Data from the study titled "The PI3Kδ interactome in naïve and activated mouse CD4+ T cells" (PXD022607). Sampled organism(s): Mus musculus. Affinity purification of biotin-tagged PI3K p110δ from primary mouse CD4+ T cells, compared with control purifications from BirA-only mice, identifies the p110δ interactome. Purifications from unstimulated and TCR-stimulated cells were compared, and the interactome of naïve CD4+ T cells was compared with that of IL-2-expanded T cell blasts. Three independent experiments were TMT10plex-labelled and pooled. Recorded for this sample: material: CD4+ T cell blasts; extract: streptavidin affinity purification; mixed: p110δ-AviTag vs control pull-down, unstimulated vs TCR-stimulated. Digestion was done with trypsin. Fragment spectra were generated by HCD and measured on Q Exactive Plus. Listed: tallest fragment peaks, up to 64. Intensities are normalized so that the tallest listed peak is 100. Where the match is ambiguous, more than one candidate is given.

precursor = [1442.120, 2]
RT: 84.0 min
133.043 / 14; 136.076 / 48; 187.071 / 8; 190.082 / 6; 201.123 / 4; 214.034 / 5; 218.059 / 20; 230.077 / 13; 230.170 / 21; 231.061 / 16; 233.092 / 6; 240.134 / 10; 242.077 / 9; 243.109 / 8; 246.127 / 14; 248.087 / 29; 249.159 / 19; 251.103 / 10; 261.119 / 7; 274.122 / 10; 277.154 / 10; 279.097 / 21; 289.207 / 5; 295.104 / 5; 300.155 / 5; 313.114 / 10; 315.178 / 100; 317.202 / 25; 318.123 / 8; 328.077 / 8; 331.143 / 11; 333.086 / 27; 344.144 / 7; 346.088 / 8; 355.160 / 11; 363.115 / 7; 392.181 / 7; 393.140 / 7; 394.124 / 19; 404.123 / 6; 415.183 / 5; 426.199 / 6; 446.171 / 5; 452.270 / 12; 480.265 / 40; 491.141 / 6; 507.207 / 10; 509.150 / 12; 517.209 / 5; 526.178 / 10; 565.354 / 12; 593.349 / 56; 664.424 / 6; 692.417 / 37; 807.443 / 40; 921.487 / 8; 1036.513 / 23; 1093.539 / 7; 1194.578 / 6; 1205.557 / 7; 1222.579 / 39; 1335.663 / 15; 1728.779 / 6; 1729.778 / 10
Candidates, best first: {"[TMT6plex]-SYLVDNDGEIYDDIADGC[Carbamidomethyl]IYDND": 0.99}
Modifications: a TMT 6/10/11-plex tag on the N-terminus and carbamidomethylation on C18 | Chemical formula: C120[13C]4H180N27[15N]O49S | Calculated mass: 2882.2279 Da | Matched intensity: 78% | Cleavages seen: 14 of 22 | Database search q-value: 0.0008 | Protein: FYN-binding protein 1 (Fyb1, O35601) | Location: 797-819 | Protein's organism: Mus musculus | Measured neutral mass: 2882.225 Da
Assigned peaks:
  593.349 b3
  136.076 imm Y
  480.265 b2
  807.443 b5
  1222.579 b9
  692.417 b4
  248.087 y2
  333.086 internal DGC[Carbamidomethyl]
  317.202 b1
  1036.513 b7
  279.097 internal YD
  230.170 whole tag
  218.059 internal GC[Carbamidomethyl]
  249.159 internal YL-CO
  394.124 internal YDD
  231.061 y2-NH3
  1335.663 b10
  133.043 imm C(cam)
  246.127 internal C[Carbamidomethyl]I-CO
  230.077 y2-H2O
  565.354 a3
  452.270 a2
  509.150 y4-NH3
  331.143 internal GC[Carbamidomethyl]I
  251.103 internal YD-CO
  526.178 y4
  274.122 internal C[Carbamidomethyl]I
  277.154 internal YL
  1729.778 b13 13C
  507.207 internal IYDD
  187.071 internal GE
  346.088 y3-NH3
  921.487 b6
  344.144 internal DDI
  363.115 y3
  1205.557 b9-NH3
  392.181 internal IYD
  1093.539 b8
  393.140 internal YDN
  404.123 internal ADGC[Carbamidomethyl]
  1194.578 a9
  1728.779 b13
  664.424 a4
  415.183 internal DGEI
  300.155 internal GEI
  289.207 a1
  446.171 internal DGC[Carbamidomethyl]I